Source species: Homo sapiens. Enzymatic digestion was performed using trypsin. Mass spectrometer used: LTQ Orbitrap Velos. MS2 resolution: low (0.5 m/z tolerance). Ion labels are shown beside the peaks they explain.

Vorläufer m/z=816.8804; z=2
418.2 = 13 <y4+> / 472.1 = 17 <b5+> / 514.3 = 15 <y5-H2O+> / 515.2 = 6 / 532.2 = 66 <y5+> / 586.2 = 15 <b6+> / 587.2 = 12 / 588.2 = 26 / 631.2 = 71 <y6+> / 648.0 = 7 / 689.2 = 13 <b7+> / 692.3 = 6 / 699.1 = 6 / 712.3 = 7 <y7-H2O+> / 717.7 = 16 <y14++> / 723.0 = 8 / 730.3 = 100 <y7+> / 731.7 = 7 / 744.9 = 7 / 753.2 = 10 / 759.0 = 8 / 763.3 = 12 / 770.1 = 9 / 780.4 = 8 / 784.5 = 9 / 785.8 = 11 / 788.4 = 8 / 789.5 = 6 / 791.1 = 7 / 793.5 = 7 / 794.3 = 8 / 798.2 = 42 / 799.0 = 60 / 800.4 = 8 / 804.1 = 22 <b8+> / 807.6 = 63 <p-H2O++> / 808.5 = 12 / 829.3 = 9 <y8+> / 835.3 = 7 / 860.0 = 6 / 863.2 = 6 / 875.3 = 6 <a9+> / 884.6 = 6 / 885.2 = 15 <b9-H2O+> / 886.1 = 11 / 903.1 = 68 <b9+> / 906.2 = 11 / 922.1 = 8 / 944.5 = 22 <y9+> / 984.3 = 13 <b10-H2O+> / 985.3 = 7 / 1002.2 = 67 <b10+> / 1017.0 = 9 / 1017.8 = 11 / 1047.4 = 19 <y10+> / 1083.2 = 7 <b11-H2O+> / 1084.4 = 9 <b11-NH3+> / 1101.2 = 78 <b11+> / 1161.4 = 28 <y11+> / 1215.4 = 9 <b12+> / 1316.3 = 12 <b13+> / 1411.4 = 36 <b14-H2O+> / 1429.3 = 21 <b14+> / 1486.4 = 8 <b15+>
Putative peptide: [Gln->pyro-Glu]-QSSGENCDVVVNTLGK
Probability correct: 99%
Elemental formula: C66H109N19O27S
Calculated mass: 1631.7461 Da
Intensity explained: 68%
Backbone bonds with an ion: 12 of 15
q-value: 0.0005
Source protein: Polymeric immunoglobulin receptor (PIGR, P01833)
Order not fixed by the main ion series: Q1-S2, S3-E5